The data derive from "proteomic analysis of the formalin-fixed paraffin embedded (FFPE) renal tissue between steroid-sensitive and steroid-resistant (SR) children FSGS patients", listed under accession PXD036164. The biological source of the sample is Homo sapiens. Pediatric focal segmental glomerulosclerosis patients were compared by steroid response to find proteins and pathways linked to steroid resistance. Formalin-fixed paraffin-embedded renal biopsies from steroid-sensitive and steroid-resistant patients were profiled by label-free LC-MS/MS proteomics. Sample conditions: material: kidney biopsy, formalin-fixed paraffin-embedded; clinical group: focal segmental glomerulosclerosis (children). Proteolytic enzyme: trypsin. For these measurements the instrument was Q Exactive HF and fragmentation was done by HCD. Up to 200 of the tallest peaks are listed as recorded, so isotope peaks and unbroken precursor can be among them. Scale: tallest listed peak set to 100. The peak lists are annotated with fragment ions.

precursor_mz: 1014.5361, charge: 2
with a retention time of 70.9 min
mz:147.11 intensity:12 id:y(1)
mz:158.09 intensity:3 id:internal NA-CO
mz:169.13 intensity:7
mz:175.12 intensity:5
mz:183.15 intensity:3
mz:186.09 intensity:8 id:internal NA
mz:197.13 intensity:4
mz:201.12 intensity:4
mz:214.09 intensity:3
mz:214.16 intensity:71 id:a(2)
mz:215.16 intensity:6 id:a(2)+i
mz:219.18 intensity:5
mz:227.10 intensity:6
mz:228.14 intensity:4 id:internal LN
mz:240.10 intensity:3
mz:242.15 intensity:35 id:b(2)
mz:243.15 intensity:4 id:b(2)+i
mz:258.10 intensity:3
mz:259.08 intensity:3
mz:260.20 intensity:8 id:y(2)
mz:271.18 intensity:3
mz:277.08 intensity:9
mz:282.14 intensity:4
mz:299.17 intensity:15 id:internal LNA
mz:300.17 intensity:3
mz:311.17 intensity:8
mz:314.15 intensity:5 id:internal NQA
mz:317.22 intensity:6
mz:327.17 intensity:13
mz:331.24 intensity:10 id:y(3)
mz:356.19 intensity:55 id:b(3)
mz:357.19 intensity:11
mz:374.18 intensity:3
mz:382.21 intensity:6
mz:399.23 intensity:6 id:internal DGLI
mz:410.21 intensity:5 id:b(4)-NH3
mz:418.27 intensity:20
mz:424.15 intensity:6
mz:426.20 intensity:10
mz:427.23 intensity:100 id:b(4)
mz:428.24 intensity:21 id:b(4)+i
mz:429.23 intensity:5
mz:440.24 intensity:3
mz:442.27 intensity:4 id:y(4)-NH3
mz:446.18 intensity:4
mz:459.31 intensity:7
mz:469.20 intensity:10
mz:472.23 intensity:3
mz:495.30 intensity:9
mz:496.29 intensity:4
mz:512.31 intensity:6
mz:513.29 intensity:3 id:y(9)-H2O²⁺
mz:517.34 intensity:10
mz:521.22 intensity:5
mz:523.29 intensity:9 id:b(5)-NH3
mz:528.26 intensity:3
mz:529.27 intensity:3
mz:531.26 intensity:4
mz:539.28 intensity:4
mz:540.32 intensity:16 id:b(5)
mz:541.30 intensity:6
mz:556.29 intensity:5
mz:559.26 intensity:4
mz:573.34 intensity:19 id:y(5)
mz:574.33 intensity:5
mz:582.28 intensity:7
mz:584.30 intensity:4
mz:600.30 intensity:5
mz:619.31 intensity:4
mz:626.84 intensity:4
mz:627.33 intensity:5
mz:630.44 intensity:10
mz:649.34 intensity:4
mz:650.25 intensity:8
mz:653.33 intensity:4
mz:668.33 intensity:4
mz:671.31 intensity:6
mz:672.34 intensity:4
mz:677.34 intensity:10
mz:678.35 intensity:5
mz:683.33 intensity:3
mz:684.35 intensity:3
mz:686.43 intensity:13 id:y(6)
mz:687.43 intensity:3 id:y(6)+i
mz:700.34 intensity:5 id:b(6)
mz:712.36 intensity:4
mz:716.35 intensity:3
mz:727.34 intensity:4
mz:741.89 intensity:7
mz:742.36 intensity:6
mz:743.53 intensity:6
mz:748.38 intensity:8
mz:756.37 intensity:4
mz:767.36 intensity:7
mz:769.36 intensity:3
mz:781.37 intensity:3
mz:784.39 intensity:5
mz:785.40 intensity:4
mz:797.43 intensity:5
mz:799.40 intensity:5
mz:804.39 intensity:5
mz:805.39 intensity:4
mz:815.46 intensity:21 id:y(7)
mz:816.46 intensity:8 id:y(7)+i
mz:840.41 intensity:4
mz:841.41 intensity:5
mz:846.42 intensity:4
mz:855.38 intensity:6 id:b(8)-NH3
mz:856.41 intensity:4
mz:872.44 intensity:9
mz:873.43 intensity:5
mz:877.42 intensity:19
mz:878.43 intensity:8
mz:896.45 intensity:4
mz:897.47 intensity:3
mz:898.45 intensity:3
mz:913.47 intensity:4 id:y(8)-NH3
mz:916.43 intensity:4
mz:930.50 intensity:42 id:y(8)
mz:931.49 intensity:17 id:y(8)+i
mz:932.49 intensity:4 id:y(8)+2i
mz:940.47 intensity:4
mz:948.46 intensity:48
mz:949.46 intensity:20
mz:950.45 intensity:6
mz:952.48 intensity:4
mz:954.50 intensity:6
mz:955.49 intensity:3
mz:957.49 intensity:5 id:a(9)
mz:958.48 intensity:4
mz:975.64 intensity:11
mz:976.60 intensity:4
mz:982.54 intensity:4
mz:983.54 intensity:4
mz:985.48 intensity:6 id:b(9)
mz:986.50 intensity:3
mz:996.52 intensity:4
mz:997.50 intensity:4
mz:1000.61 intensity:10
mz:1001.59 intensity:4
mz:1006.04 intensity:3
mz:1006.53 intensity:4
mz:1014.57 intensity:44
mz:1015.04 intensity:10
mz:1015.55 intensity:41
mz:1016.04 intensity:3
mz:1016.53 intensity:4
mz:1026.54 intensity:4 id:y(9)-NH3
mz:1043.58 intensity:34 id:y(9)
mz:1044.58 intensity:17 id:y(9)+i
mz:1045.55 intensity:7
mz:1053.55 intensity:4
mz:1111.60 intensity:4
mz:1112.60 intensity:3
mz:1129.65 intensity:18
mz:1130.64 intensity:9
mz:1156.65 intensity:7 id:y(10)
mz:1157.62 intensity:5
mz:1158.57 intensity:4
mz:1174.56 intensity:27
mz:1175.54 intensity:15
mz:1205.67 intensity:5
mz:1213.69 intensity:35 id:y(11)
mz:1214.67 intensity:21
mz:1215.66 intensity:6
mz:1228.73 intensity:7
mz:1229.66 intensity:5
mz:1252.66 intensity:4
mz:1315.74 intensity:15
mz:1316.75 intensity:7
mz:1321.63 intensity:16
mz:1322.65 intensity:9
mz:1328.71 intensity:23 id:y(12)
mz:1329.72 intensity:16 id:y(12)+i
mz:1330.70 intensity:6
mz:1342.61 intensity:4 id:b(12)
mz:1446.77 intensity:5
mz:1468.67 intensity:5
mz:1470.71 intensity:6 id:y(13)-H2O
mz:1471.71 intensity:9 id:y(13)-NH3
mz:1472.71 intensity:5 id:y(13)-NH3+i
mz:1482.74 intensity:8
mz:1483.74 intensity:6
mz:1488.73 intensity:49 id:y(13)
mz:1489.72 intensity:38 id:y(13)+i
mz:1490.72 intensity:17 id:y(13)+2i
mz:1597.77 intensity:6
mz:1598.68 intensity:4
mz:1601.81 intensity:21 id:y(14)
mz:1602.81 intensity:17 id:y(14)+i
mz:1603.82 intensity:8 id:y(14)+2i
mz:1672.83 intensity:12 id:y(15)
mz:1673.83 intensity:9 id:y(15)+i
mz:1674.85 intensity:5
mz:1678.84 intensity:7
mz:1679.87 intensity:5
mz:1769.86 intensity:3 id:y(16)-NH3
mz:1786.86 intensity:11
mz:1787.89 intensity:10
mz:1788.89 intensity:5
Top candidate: (+57.02)-ALNALC(+57.02)DGLIDELNQALK
Confidence: 0.60
Not ruled out: anything else (0.40)
Precursor neutral mass: 2027.058 Da